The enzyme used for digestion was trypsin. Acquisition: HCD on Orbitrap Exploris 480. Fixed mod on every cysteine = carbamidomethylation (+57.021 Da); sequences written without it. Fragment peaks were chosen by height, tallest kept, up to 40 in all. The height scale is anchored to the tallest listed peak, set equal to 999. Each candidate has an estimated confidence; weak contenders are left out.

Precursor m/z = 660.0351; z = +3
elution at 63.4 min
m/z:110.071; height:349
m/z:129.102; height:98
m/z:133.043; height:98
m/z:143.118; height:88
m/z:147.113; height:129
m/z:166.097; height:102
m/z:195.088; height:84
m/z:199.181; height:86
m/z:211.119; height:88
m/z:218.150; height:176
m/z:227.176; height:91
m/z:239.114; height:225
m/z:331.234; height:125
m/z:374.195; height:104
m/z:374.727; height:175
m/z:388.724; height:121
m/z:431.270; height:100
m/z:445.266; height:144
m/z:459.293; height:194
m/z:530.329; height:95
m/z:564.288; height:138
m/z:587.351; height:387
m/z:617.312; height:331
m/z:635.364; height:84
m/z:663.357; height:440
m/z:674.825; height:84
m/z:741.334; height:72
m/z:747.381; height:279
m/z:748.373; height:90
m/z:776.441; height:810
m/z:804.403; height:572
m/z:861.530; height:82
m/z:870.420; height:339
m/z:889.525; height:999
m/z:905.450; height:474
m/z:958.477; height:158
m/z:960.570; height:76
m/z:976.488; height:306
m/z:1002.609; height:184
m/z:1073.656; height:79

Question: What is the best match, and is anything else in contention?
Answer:
  GLAAHNVLLLATGCGAGALAK 99%

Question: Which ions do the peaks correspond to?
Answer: imm. H at 110.071; y1-H2O at 129.102; imm. C(cam) at 133.043; a2 at 143.118; y1 at 147.113; internal-LL-CO at 199.181; y2 at 218.150; internal-LL at 227.176; y3 at 331.234; y8++ at 374.195; b8++ at 388.724; b9++ at 445.266; y5 at 459.293; y6 at 530.329; b6 at 564.288; y7 at 587.351; a7 at 635.364; b7 at 663.357; y8 at 747.381; b8 at 776.441; y9 at 804.403; a9 at 861.530; b9 at 889.525; y10 at 905.450; y11-H2O at 958.477; y11 at 976.488; b10 at 1002.609; b11 at 1073.656